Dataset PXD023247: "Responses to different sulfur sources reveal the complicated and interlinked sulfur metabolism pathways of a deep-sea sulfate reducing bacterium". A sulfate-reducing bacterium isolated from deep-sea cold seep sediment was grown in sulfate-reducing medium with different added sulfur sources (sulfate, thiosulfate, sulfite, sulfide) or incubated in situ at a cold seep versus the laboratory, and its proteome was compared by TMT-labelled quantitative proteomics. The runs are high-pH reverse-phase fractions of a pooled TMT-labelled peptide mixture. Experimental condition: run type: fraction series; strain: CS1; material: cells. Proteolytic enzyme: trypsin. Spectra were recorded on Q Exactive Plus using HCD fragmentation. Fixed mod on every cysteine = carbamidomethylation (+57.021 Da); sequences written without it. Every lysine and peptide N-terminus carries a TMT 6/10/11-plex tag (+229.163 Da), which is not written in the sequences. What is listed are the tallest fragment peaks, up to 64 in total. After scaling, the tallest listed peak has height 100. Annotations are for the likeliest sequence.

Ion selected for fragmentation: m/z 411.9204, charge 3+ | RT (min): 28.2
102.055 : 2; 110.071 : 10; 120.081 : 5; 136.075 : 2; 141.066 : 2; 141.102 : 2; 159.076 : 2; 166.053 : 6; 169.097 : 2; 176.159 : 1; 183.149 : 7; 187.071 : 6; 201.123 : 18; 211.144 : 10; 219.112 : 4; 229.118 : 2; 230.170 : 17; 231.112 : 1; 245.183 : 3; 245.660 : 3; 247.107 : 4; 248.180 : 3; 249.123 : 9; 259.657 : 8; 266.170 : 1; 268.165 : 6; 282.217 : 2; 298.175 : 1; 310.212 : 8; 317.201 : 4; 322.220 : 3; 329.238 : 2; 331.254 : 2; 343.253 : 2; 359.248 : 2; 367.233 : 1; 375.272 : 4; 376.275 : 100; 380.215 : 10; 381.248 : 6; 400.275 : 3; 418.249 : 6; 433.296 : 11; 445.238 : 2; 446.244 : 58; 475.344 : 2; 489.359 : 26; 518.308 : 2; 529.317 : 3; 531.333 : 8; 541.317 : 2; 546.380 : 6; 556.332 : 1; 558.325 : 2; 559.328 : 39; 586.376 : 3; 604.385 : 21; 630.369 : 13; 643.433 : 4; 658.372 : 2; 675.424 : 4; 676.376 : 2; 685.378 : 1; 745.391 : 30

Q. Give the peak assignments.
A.
376.275  y1 +K
489.359  y2 +I
245.183  y2++
604.385  y3 +D
675.424  y4 +A
317.201  b1 +S
446.244  b2 +E
559.328  b3 +I
630.369  b4 +A
745.391  b5 +D
359.248  y1-NH3
586.376  y3-H2O
541.317  b3-H2O
418.249  a2
531.333  a3
159.076  internal-AD-CO
187.071  internal-AD
201.123  internal-DI-CO
229.118  internal-DI
102.055  imm(E)
230.170  cleaved tag

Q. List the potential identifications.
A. {"SEIADIK": 0.99}

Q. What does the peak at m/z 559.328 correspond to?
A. m/z 559.328 represents b3, namely the first 3 residues (SEI), charge 1+.

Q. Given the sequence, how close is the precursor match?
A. The error is +0.9 ppm, given a calculated m/z of 411.9200.

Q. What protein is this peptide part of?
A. Probable cytosol aminopeptidase (pepA, A0ABX6NJZ2), residues 459 to 465.